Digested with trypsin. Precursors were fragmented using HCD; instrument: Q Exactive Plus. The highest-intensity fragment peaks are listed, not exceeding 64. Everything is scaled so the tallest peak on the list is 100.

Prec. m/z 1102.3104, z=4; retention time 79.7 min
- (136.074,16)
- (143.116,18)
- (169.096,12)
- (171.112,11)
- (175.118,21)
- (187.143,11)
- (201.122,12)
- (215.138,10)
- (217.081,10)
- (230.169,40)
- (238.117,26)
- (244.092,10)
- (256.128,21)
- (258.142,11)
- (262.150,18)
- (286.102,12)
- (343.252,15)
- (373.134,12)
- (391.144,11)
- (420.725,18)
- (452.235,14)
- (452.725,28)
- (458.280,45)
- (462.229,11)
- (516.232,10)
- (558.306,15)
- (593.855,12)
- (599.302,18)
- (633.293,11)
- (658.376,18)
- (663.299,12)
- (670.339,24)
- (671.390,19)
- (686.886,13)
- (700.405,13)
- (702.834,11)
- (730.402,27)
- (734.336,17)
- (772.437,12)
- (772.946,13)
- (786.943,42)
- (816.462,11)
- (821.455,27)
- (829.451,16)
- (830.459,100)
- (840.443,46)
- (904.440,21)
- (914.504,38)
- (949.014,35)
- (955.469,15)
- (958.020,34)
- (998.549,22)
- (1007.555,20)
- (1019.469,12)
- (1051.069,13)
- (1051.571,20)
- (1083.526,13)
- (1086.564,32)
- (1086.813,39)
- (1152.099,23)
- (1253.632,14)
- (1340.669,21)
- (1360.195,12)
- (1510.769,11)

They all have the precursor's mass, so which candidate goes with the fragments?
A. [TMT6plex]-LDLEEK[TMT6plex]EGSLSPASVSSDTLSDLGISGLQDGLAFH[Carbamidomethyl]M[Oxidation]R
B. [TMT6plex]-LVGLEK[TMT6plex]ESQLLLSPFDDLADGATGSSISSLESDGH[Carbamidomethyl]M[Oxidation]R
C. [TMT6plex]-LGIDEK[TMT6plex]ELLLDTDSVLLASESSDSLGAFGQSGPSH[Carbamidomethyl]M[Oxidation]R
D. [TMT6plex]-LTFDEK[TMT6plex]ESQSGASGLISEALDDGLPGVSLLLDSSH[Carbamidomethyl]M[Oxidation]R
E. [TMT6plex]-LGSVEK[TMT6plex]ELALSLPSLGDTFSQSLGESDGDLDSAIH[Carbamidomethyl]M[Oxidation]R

[TMT6plex]-LDLEEK[TMT6plex]EGSLSPASVSSDTLSDLGISGLQDGLAFH[Carbamidomethyl]M[Oxidation]R, candidate A.

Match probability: 90%
Ions assigned:
* 830.459 = b(11)^2
* 840.443 = y(7)-CH4SO
* 458.280 = b(2)
* 786.943 = b(10)^2
* 230.169 = cleaved tag
* 914.504 = b(13)^2
* 949.014 = b(14)-H2O^2
* 958.020 = b(14)^2
* 452.725 = y(7)^2
* 821.455 = b(11)-H2O^2
* 730.402 = b(9)^2
* 238.117 = internal SPA-H2O
* 670.339 = y(5)-CH4SO
* 1152.099 = b(18)^2
* 998.549 = b(15)-H2O^2
* 256.128 = internal SPA
* 904.440 = y(7)
* 1340.669 = y(12)-CH4SO
* 175.118 = y(1)
* 1007.555 = b(15)^2
* 1051.571 = b(16)^2 iso1
* 143.116 = internal LG-CO
* 658.376 = b(7)^2
* 420.725 = y(7)-CH4SO^2
* 599.302 = y(4)-CH4SO
* 734.336 = y(5)
* 829.451 = b(5)
* 343.252 = b(1)
* 955.469 = y(8)-CH4SO
* 452.235 = y(3)-CH4SO
* 1253.632 = y(11)-CH4SO
* 686.886 = b(8)^2
* 1051.069 = b(16)^2
* 1083.526 = y(9)-CH4SO
* 700.405 = b(4)
* 593.855 = b(6)^2
* 201.122 = internal SL
* 1360.195 = b(22)^2
* 1019.469 = y(8)
* 169.096 = internal PA
* 663.299 = y(4)
* 258.142 = internal GSL
* 171.112 = internal LG
* 391.144 = internal SSDT
* 702.834 = y(12)^2
* 1510.769 = y(14)-CH4SO
* 187.143 = internal TL-CO
* 217.081 = internal DT
* 516.232 = y(3)
* 244.092 = internal QD
* 215.138 = internal TL